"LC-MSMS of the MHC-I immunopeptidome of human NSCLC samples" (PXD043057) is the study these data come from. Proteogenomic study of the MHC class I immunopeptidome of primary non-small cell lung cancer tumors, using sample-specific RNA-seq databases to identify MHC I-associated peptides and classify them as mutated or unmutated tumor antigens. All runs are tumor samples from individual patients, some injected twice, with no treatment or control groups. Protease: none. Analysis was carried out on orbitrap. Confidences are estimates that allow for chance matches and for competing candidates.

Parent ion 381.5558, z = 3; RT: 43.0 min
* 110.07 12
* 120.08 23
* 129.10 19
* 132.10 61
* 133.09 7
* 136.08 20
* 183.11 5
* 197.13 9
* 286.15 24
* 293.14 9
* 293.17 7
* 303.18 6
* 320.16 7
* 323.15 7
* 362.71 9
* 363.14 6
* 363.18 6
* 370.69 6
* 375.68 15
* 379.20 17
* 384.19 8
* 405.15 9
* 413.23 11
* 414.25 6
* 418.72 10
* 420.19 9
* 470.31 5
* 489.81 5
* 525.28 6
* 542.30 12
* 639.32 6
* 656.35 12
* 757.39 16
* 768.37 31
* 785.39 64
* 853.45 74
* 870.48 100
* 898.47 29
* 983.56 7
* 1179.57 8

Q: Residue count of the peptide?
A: Its length is 9 residues.

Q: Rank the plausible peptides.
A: REKQNEIIL
Probability: 0.99

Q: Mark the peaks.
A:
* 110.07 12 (none)
* 120.08 23 (none)
* 129.10 19 (none)
* 132.10 61 (y1)
* 133.09 7 (none)
* 136.08 20 (none)
* 183.11 5 (none)
* 197.13 9 (none)
* 286.15 24 (b2)
* 293.14 9 (none)
* 293.17 7 (none)
* 303.18 6 (none)
* 320.16 7 (b5-NH3++)
* 323.15 7 (none)
* 362.71 9 (none)
* 363.14 6 (none)
* 363.18 6 (none)
* 370.69 6 (none)
* 375.68 15 (none)
* 379.20 17 (none)
* 384.19 8 (b6-H2O++)
* 405.15 9 (none)
* 413.23 11 (none)
* 414.25 6 (b3)
* 418.72 10 (none)
* 420.19 9 (none)
* 470.31 5 (none)
* 489.81 5 (none)
* 525.28 6 (b4-NH3)
* 542.30 12 (b4)
* 639.32 6 (b5-NH3)
* 656.35 12 (b5)
* 757.39 16 (a6)
* 768.37 31 (b6-NH3)
* 785.39 64 (b6)
* 853.45 74 (none)
* 870.48 100 (a7)
* 898.47 29 (b7)
* 983.56 7 (none)
* 1179.57 8 (none)

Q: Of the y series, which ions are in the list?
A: y1.

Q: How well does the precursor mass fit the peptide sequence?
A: Referenced to the computed m/z of 381.5558, the error is 0.0 ppm.

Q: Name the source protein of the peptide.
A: Schlafen family member 5 (SLFN5, Q08AF3), residues 36 to 44.